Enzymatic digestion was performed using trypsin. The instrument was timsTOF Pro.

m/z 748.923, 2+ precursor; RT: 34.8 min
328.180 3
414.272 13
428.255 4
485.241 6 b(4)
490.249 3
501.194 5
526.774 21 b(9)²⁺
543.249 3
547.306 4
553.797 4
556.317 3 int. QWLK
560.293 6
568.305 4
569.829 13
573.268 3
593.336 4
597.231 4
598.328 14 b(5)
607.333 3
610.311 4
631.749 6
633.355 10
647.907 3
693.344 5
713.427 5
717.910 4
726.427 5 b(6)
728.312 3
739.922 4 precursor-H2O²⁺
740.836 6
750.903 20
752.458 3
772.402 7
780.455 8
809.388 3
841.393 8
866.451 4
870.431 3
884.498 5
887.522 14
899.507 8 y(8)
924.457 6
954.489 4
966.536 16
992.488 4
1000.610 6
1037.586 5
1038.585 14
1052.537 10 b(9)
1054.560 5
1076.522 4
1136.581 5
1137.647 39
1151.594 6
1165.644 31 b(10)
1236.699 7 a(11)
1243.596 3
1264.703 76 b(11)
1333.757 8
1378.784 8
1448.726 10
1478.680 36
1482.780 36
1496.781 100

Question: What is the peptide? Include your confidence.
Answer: LGQWLKPNDIVIT
Chance of being right: 95%
Other contenders: none